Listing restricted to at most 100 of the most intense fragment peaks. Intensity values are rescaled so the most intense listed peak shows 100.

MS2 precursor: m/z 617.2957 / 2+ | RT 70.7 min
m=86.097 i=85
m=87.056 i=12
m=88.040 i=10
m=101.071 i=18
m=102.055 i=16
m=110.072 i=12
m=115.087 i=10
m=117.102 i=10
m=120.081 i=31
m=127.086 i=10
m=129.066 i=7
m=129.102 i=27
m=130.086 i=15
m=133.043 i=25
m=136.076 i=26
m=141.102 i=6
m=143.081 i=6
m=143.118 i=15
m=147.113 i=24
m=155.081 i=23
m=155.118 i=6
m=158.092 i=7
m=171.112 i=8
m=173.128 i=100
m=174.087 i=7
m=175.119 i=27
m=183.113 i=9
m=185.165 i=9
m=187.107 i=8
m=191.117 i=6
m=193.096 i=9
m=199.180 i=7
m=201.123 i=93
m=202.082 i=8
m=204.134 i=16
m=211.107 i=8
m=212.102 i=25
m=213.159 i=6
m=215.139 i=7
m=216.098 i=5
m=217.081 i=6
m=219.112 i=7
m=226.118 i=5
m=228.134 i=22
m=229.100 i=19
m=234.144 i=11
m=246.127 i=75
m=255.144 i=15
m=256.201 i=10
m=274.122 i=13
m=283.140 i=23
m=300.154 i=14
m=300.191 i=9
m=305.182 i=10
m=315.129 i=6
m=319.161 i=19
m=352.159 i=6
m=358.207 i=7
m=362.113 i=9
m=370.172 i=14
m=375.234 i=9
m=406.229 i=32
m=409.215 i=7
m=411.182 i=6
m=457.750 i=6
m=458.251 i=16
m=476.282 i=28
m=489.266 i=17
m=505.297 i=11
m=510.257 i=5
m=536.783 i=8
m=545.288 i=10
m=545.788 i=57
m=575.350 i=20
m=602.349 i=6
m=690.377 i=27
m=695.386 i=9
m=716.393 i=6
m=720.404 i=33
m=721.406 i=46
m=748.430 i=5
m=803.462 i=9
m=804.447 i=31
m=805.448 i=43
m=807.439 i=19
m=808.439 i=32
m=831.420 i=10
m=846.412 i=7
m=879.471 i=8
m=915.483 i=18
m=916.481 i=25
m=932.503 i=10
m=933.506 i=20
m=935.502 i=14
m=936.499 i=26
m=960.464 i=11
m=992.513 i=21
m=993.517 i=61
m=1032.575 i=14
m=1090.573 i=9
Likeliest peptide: C[Carbamidomethyl]LEDNLGID[Carbamidomethyl]K
Match confidence: fair
Close rivals: n/a
Peak assignments:
147.113,y1+
319.161,y2+
489.266,y4+
602.349,y5+
716.393,y6+
831.420,y7+
960.464,y8+
274.122,b2+
129.102,y1-H2O+
130.086,y1-NH3+
133.043,a1+
246.127,a2+
86.097,imm L/I
87.056,imm N
88.040,imm D
102.055,imm E

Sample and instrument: Sample origin: Mus musculus. Sample conditions: genotype: wild type. The peptides result from digestion with trypsin. Instrument: Q Exactive Plus; fragmentation: HCD.